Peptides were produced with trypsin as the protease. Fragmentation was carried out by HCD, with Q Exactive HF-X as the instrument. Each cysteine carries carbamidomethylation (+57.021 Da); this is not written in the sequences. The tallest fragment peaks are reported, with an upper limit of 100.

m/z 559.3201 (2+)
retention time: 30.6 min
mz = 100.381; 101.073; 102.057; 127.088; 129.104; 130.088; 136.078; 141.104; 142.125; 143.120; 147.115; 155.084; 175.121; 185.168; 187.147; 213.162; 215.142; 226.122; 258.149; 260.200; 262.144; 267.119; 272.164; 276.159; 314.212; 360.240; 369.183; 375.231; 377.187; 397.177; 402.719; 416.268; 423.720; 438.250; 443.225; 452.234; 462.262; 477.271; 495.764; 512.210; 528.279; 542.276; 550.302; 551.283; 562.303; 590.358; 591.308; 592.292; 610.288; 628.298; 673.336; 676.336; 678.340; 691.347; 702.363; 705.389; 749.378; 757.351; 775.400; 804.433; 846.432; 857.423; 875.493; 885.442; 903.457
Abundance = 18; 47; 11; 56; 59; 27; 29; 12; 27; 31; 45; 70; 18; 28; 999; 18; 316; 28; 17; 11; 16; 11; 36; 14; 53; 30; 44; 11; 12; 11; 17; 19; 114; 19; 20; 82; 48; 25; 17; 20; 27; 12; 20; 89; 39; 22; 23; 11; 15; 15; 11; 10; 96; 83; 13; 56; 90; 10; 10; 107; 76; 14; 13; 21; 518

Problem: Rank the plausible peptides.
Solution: TLVIESDGRK
Match probability: 99%
Other candidates: none close

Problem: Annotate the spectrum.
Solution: 147.115 y1+, 360.240 y3+, 562.303 y5+, 691.347 y6+, 804.433 y7+, 402.719 y7++, 215.142 b2+, 314.212 b3+, 129.104 y1-H2O+, 130.088 y1-NH3+, 673.336 y6-H2O+, 187.147 a2+, 185.168 int. LV-CO, 213.162 int. LV, 102.057 imm(E)

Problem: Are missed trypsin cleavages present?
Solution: Cleavage did not occur after R9; the total is 1.